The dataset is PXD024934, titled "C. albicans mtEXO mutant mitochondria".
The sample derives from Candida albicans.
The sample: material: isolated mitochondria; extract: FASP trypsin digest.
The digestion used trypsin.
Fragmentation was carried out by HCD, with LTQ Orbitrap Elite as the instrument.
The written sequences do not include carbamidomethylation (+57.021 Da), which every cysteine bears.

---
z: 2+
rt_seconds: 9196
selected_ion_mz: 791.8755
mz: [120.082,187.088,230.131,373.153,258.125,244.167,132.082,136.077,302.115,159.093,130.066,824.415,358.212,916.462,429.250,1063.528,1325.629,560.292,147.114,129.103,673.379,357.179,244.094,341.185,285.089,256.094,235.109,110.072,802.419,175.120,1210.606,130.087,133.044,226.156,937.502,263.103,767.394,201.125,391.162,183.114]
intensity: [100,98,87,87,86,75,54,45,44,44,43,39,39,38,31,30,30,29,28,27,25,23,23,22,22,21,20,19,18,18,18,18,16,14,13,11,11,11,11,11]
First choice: AWDFFNELMANPK (prob. 0.99)
Modified residues: none | Theoretical neutral mass: 1581.7286 Da | Explained intensity: 70% | Source protein: Mitochondrial 15S rRNA processing factor CCM1 (PPR7, A0A1D8PIL7) | Location: 309-321 | Protein's organism: Candida albicans | Stretches of unproven order: A1-W2
Matched peaks: imm. F 120.082; y1-H2O 129.103; y1-NH3 130.087; y1 147.114; imm. W 159.093; y2-H2O 226.156; a2 230.131; internal DF-CO 235.109; internal NE 244.094; y2 244.167; b2 258.125; internal DF 263.103; internal WD 302.115; y3-NH3 341.185; internal NEL 357.179; y3 358.212; b3 373.153; internal FNE 391.162; y4 429.250; y5 560.292; y6 673.379; y7 802.419; y8 916.462; y9 1063.528; y10 1210.606; y11 1325.629